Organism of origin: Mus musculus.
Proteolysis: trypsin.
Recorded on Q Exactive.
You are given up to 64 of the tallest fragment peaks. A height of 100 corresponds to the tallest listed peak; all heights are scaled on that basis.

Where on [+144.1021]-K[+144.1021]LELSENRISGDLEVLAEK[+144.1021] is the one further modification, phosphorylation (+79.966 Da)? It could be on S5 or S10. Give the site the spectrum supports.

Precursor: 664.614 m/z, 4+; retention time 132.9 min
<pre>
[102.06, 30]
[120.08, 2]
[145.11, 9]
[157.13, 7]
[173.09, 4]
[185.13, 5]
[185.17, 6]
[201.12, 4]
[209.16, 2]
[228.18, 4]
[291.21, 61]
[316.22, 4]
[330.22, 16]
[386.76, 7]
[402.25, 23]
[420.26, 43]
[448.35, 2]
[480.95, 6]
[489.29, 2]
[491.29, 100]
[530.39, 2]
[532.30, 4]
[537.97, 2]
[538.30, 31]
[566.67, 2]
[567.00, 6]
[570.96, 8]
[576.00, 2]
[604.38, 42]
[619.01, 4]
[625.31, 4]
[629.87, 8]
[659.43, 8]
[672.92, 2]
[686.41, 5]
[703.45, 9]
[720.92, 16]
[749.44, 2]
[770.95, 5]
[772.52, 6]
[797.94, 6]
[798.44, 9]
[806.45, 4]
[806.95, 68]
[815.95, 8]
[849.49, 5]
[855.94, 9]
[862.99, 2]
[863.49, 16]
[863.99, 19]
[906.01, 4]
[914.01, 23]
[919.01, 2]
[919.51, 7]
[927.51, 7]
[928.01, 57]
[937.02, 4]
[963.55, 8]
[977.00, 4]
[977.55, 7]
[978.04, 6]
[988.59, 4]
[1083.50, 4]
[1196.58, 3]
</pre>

Position of the modification: S10. Written out: [+144.1021]-K[+144.1021]LELSENRIS[+79.9663]GDLEVLAEK[+144.1021]. Ion(s) b8 2+ at 629.87 and b6 at 988.59: match for S10, no match for S5.

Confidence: 0.99
Annotation:
mz,ion
102.06,immonium E
145.11,intact tag
157.13,int. LA-CO
185.13,int. LA
201.12,int. LS
209.16,b1 2+
291.21,y1
330.22,b3 2+
386.76,b4 2+
402.25,y2-H2O
420.26,y2
491.29,y3
530.39,b2
570.96,b12 3+
604.38,y4
629.87,b8 2+
659.43,b3
686.41,b9 2+
703.45,y5
720.92,b10-H3PO4 2+
749.44,b11-H3PO4 2+
772.52,b4
806.95,b12-H3PO4 2+
855.94,b12 2+
863.49,b13-H3PO4 2+
863.99,b13-H3PO4 2+ isotope
928.01,b14-H3PO4 2+
977.00,b14 2+
977.55,b15-H3PO4 2+
988.59,b6